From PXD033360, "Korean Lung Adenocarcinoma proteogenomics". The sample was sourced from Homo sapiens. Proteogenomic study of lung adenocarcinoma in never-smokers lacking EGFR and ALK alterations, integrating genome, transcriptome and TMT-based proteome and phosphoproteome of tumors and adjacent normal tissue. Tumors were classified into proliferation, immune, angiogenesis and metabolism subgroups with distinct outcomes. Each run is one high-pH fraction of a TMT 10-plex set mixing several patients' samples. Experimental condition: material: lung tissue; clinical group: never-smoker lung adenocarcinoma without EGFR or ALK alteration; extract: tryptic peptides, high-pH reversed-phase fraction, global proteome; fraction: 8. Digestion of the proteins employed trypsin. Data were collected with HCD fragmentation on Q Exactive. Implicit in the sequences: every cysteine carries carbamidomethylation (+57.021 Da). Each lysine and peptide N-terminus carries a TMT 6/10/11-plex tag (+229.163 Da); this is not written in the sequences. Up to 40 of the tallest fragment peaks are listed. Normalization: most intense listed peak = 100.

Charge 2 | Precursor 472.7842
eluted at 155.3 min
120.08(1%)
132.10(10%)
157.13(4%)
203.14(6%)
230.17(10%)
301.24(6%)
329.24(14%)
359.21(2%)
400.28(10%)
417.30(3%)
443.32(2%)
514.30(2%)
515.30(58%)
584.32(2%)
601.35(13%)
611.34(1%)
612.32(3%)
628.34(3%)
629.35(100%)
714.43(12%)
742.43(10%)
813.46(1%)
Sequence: VADNLAI, near certain
Modified residues: only the fixed ones; Elemental formula: C39[13C]4H74N9[15N]O13; Calculated monoisotopic mass: 943.5541 Da; Backbone bonds with an ion: 6 of 6; Protein match: Interleukin enhancer-binding factor 3 (ILF3, Q12906); Position in protein: 128-134; Taxon: Homo sapiens; Neutral mass: 943.554 Da; Specificity: one end was not made by the enzyme
Peaks accounted for:
* 132.10 = y1+
* 203.14 = y2+
* 329.24 = b1+
* 400.28 = b2+
* 515.30 = b3+
* 629.35 = b4+
* 742.43 = b5+
* 813.46 = b6+
* 611.34 = b4-H2O+
* 612.32 = b4-NH3+
* 301.24 = a1+
* 601.35 = a4+
* 714.43 = a5+
* 230.17 = tag ion